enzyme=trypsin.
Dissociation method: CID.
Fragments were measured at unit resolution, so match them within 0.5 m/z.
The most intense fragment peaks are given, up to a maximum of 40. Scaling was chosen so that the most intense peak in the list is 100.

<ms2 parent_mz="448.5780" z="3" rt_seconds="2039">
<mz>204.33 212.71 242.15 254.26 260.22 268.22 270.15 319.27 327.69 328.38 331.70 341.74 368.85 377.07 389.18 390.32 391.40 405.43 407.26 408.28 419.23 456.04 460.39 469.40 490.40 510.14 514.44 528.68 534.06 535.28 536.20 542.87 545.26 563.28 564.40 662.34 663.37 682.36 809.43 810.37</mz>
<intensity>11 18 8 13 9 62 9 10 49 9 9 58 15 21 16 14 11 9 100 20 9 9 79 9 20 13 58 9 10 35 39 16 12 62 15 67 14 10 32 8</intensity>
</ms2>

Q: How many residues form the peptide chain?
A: The peptide is 10 residues long.

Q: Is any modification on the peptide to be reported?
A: Yes. Mods: propionamide on C8.

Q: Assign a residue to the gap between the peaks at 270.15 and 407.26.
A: A residue mass of 137.06, that of histidine (H), matches the observed gap of 137.11.

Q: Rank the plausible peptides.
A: RIHQFVEC(+71.04)LK
Est. probability: 0.90

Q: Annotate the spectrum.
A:
407.26: b3
662.34: y5
268.22: b4 2+
563.28: y4
341.74: b5 2+
535.28: b4
809.43: y6
408.28: b3 M+1
542.87: b8 2+
389.18: b3-H2O
564.40: y4 M+1
663.37: y5 M+1
545.26: y4-H2O
204.33: b3 2+
682.36: b5
331.70: y5 2+
260.22: y2
270.15: b2
405.43: y6 2+
456.04: b7 2+
469.40: y7 2+
810.37: y6 M+1
242.15: a2 or y2-H2O

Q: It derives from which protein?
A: Monoacylglycerol lipase ABHD6 (Abhd6, Q8R2Y0, Mus musculus), residues 127 to 136; the same sequence is also encoded elsewhere (other genes: 1).